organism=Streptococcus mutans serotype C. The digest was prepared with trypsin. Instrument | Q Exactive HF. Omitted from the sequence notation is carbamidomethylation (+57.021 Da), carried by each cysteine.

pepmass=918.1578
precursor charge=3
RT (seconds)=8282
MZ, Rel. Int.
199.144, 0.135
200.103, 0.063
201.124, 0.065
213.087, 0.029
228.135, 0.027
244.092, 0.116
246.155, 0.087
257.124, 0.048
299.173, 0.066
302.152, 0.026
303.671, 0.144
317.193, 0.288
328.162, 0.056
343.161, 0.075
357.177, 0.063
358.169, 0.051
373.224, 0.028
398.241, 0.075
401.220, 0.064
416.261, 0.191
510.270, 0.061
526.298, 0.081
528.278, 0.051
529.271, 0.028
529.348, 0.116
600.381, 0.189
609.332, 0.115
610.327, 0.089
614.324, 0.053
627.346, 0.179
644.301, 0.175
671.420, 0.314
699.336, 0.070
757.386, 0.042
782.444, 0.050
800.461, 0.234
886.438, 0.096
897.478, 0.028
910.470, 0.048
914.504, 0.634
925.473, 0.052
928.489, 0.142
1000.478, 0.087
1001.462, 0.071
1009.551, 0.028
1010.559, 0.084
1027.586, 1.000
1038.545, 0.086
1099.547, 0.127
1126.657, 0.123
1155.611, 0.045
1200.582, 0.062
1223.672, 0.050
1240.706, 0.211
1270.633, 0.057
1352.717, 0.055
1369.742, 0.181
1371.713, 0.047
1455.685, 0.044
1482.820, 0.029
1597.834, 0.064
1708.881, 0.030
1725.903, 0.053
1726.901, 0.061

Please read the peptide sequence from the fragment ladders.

The neutral mass is 2751.452 Da for the 3+ precursor at m/z 918.1578.

For the y series, read from the C-terminus and start from water plus a proton (19.018):
y2 246.155: +227.137 = a gap that fits A + R, or L/I + N, or Q + V (order open)
y3 317.193: +71.038 = A
y4 416.261: +99.068 = V
y5 529.348: +113.087 = L/I
y6 600.381: +71.033 = A
y7 671.420: +71.039 = A
y8 800.461: +129.041 = E
y9 914.504: +114.043 = N
y10 1027.586: +113.082 = L/I
y11 1126.657: +99.071 = V
y12 1240.706: +114.049 = N
y13 1369.742: +129.036 = E
y14 1482.820: +113.078 = L/I
y15 1597.834: +115.014 = D
What remains between the final y ion and the whole peptide (MH+)? 1154.62 = a stretch of undetermined residues

b series, read from the N-terminus, starting from a proton (1.007):
b2 199.144: +198.137 = a gap consistent with V + V
b4 398.241: +199.097 = a gap that fits A + Q (order open)
b5 526.298: +128.057 = Q
b6 627.346: +101.048 = T
b? 928.489: +301.143 = a stretch of undetermined residues
b? 1155.611: +227.122 = a gap that fits A + R, or L/I + N, or Q + V (order open)
b? 1270.633: +115.022 = D

These steps get as far as [198.137 Da][199.097 Da]QT[301.143 Da][227.122 Da]DLENVLNEAALVA[227.137 Da], leaving the gaps open. L = Leu or Ile.

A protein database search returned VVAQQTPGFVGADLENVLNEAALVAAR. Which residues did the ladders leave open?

- VV: calculated 198.137, observed 198.137
- AQ: calculated 199.096, observed 199.097
- PGF: calculated 301.143, observed 301.143
- VGA: calculated 227.127, observed 227.122
- AR: calculated 227.138, observed 227.137
Peptide mass: 2751.456 Da (calculated).

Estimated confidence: near certain
Fragment matches: 246.155 is y2 +AR | 317.193 is y3 +A | 416.261 is y4 +V | 529.348 is y5 +L | 600.381 is y6 +A | 671.420 is y7 +A | 800.461 is y8 +E | 914.504 is y9 +N | 1027.586 is y10 +L | 1126.657 is y11 +V | 1240.706 is y12 +N | 1369.742 is y13 +E | 1482.820 is y14 +L | 1597.834 is y15 +D | 199.144 is b2 +VV | 398.241 is b4 +AQ | 526.298 is b5 +Q | 627.346 is b6 +T | 928.489 is b9 +PGF | 1155.611 is b12 +VGA | 1270.633 is b13 +D | 1725.903 is b17 | 782.444 is y8-H2O | 897.478 is y9-NH3 | 1010.559 is y10-NH3 | 1223.672 is y12-NH3 | 1352.717 is y13-NH3 | 609.332 is b6-H2O | 610.327 is b6-NH3 | 910.470 is b9-H2O | 1009.551 is b10-H2O | 200.103 is int(AQ) | 228.135 is int(LN) | 244.092 is int(EN) | 257.124 is int(QQ) | 299.173 is int(VAQ) | 302.152 is int(PGF) | 328.162 is int(AQQ) | 343.161 is int(ENV) | 357.177 is int(LEN) | 358.169 is int(QQT) | 401.220 is int(PGFV) | 1726.901 is b17 isotope